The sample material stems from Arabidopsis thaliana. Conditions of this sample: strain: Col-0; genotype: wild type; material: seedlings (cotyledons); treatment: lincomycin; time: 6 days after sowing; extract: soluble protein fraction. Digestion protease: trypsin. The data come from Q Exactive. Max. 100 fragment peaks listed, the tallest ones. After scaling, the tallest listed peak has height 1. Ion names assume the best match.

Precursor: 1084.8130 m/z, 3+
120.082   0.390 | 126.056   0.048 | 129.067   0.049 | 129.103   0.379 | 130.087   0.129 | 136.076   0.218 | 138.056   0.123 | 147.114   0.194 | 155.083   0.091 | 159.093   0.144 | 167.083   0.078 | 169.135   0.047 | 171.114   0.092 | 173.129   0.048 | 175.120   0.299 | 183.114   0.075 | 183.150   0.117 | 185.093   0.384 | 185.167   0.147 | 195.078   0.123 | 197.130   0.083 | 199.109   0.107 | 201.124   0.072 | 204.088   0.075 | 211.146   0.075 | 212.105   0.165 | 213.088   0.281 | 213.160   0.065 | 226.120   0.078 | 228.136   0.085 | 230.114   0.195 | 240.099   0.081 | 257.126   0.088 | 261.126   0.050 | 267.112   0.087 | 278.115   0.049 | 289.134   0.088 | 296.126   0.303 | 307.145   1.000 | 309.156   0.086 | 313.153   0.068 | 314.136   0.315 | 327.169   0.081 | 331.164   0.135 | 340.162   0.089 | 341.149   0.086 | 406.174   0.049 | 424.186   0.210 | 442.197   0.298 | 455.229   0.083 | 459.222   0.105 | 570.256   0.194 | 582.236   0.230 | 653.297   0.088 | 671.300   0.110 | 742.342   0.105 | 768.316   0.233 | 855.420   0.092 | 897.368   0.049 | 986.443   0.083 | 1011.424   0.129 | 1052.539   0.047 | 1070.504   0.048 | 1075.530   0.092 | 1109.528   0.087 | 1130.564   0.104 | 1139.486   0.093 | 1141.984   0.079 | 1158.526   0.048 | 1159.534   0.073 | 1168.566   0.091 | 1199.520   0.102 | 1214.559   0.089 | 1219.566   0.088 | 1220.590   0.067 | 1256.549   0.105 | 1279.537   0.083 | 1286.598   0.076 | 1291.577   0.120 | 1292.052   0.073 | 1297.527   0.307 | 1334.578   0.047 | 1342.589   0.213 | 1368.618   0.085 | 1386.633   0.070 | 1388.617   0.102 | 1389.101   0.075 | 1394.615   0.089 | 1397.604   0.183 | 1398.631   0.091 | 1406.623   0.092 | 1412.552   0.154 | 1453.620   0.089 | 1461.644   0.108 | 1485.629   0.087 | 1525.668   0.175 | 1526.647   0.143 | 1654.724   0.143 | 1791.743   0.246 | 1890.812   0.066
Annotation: y1 at 147.114 | y2 at 307.145 | y4 at 582.236 | y5 at 768.316 | y6 at 897.368 | y10 at 1297.527 | y11 at 1412.552 | y12 at 1525.668 | y14 at 1791.743 | y15 at 1890.812 | y16 2+ at 1011.424 | y18 2+ at 1141.984 | y19 2+ at 1199.520 | y21 2+ at 1291.577 | b2 at 213.088 | b3 at 314.136 | b4 at 442.197 | b5 at 570.256 | b6 at 671.300 | b7 at 742.342 | b8 at 855.420 | b13 at 1461.644 | y1-H2O at 129.103 | y1-NH3 at 130.087 | y2-H2O at 289.134 | y10-H2O at 1279.537 | y23-NH3 2+ at 1397.604 | b2-H2O at 195.078 | b3-H2O at 296.126 | b4-H2O at 424.186 | b6-H2O at 653.297 | a2 at 185.093 | internal PT-CO at 171.114 | internal PT at 199.109 | internal TQ-H2O at 212.105 | internal TQ at 230.114 | internal QQ at 257.126 | internal HE at 267.112 | internal PTQ-H2O at 309.156 | internal PTQ at 327.169 | internal PTQQ at 455.229 | internal TQQT at 459.222 | imm(F) at 120.082 | imm(W) at 159.093
Interpretation: DPTQQTAIDNFMVHELDGTQNEWGW(diox)C(cam)K
Assignment confidence: fairly confident
PTMs: dioxidation on W25 and carbamidomethylation on C26
Intensity explained: 62%
Bond coverage: 19 of 26
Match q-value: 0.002
Stretches of unproven order: D1-P2, N10-F11, H14-E15, G18-N21, G24-W25